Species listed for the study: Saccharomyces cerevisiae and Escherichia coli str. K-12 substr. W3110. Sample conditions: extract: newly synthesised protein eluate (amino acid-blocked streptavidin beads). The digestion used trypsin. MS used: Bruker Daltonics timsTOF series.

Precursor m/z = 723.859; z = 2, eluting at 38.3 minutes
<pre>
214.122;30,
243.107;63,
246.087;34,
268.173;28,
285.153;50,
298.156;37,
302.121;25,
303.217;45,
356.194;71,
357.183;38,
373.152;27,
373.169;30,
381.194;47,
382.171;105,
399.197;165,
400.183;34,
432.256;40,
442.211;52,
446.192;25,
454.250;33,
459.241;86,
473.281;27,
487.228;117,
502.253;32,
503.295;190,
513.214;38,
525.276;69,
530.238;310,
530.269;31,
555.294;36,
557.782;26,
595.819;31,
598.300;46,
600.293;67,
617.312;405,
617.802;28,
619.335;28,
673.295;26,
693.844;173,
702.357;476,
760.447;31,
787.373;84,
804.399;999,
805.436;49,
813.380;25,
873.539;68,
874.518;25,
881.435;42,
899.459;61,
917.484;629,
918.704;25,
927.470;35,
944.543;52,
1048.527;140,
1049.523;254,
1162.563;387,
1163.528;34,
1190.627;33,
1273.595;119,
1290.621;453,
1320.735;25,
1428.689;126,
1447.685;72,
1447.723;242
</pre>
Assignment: [Carbamyl]-IGANMIWDAEKR
Chance of being right: 0.75
Alternative assignments: something unlisted, 0.25
Measured neutral mass: 1445.703 Da
Fragment ions: y2 = 303.217 | y3 = 432.256 | y4 = 503.295 | y6 = 804.399 | y7 = 917.484 | y7++ = 459.241 | y8 = 1048.527 | y9 = 1162.563 | y10++ = 617.312 | y11 = 1290.621 | b2 = 214.122 | b3 = 285.153 | b4 = 399.197 | b5 = 530.238 | y6-NH3 = 787.373 | y7-H2O = 899.459 | y11-NH3 = 1273.595 | b4-H2O = 381.194 | b4-NH3 = 382.171 | b5-NH3 = 513.214 | int. GAN = 243.107 | int. WDA = 373.152